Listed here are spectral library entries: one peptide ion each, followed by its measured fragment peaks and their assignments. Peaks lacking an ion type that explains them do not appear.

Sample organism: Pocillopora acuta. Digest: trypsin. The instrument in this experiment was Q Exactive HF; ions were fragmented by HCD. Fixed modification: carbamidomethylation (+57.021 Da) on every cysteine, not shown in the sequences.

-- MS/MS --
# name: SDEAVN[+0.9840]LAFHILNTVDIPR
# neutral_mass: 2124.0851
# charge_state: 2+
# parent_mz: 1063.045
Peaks
1740.853; 24% = b16
1623.899; 39% = y14
1395.776; 81% = y12
1324.739; 85% = y11
1177.671; 100% = y10
1085.494; 29% = b10
1054.049; 22% = precursor-H2O 2+
1040.618; 66% = y9
927.527; 80% = y8
814.446; 34% = y7
502.214; 27% = b5
403.146; 59% = b4
385.256; 97% = y3
332.112; 31% = b3
272.172; 48% = y2
175.119; 50% = y1
Chance of being right: 90%